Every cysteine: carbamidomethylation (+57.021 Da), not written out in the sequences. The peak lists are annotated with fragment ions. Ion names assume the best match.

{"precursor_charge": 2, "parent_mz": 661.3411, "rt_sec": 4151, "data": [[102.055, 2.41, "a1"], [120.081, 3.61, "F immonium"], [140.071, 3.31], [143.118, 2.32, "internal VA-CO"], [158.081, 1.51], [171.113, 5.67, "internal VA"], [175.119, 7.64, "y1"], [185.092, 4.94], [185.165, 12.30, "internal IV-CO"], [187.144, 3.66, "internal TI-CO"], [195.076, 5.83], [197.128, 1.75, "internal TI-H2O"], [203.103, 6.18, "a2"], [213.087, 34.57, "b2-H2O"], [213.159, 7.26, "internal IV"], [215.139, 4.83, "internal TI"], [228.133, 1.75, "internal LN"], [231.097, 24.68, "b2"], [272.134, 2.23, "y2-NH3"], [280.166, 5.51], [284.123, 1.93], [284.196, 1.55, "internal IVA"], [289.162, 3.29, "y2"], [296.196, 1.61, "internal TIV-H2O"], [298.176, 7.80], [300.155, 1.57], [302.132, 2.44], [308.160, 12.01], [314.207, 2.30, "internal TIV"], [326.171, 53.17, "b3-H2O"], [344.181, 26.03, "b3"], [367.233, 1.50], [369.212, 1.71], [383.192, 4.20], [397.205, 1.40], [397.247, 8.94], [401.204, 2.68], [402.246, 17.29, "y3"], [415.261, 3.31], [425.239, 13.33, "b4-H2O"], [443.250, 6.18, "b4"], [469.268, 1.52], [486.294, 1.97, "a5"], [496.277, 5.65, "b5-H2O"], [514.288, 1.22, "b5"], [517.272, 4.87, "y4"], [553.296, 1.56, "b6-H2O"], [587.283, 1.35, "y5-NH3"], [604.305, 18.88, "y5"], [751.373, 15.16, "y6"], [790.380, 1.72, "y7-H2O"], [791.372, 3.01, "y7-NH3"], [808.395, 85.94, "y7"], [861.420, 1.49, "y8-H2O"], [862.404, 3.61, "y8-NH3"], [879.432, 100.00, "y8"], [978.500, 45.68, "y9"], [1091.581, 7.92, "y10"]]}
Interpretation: ETIVAGFSDLNR 0.99
Precursor mass error: +0.2 ppm | Matched intensity: 88% | Cleavages seen: 10 of 11 | Protein's organism: Giardia intestinalis

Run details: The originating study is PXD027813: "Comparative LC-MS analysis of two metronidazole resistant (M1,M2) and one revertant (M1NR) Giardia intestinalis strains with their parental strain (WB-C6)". Sample source (organism): Giardia lamblia ATCC 50803. Protein digestion was performed with trypsin. The mass spectrometer used was Q Exactive Plus, with HCD as the fragmentation method.